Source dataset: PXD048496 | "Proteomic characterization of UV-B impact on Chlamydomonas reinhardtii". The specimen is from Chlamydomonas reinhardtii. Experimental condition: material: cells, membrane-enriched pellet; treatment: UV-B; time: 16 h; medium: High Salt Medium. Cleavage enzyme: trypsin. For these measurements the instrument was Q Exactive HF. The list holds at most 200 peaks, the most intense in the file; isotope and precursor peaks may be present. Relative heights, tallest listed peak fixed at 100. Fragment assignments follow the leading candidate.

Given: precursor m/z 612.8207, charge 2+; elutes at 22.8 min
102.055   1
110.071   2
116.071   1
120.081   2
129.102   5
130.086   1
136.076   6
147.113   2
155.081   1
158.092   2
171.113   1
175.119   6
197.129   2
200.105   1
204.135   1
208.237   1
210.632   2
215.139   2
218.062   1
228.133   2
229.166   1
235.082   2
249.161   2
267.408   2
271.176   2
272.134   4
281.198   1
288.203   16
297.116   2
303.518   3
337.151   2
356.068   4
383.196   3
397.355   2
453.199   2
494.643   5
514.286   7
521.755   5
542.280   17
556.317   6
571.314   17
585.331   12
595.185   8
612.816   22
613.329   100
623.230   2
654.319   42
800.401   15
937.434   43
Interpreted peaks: 155.081: internal-PG, 158.092: y1-NH3+, 171.113: internal-GI, 175.119: y1+, 271.176: y2-NH3+, 272.134: b2+, 288.203: y2+, 571.314: y5+, 612.816: precursor++, 654.319: b6+, 937.434: b9+
Proposed sequence: (fo)-SRPGIDPADLR
Confidence: very weak